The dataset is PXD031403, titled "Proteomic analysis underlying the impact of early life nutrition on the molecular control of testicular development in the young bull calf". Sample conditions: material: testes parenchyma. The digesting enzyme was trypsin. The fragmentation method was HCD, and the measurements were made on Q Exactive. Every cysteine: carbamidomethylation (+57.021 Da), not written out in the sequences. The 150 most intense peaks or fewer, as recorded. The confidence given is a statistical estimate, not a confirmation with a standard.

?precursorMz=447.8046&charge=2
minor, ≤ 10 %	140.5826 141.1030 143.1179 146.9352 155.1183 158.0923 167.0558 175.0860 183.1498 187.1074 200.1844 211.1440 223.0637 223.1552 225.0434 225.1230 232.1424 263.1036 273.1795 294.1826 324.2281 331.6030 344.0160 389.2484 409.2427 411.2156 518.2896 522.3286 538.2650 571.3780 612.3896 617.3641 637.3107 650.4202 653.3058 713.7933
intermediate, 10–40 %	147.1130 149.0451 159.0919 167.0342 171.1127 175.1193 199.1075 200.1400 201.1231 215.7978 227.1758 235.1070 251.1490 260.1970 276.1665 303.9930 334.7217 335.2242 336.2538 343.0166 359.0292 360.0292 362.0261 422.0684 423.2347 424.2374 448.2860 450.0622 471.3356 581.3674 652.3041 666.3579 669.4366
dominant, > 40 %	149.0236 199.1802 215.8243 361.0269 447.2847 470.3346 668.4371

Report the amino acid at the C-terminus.
Lysine, i.e. K.

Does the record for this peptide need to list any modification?
None to report.

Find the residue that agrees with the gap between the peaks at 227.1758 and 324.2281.
The peaks are 97.0523 apart, matching proline (P) with residue mass 97.0528.

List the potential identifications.
LLPTPILK
Certainty: confident

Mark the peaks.
- 147.1130: y1
- 199.1802: a2
- 200.1844: a2 13C
- 227.1758: b2
- 260.1970: y2
- 324.2281: b3
- 334.7217: y6++
- 335.2242: y6++ 13C
- 409.2427: int. LPTP
- 470.3346: y4
- 471.3356: y4 13C
- 522.3286: b5
- 571.3780: y5
- 650.4202: y6-H2O
- 668.4371: y6
- 669.4366: y6 13C

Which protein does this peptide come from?
Semaphorin-4A (SEMA4A, Q5EA85), residues 526 to 533.

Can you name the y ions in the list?
y1, y2, y4, y5 and y6.

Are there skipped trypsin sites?
No.